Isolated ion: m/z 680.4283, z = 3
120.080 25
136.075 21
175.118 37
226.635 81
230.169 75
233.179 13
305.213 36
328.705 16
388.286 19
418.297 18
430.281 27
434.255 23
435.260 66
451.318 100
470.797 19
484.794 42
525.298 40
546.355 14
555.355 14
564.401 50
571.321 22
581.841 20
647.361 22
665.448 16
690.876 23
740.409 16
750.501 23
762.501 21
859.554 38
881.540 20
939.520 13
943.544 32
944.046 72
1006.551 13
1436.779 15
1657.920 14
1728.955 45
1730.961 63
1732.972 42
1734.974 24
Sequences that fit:
- [TMTpro]-LHTVNVLVPPTIK[TMTpro] | 99%
Modified residues: a TMTpro tag on the N-terminus and a TMTpro tag on K13 | Calculated mass: 2038.2800 Da | Bonds covered: 10 of 12 | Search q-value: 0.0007 | Source protein: Hemicentin-2 (Hmcn2, A2AJ76) | Position in protein: 3336-3348 | Organism: Mus musculus
Explained peaks:
451.318  y(1)
564.401  y(2)
665.448  y(3)
762.501  y(4)
859.554  y(5)
430.281  y(5)^2+
418.297  b(1)
555.355  b(2)
328.705  b(3)^2+
435.260  b(5)^2+
484.794  b(6)^2+
305.213  whole tag

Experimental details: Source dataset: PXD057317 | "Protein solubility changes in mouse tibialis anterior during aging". The sample was sourced from Mus musculus. Conditions of this sample: material: tibialis anterior muscle; fraction: 42. Cleaved with trypsin. Instrument and fragmentation method: Orbitrap Exploris 480, HCD.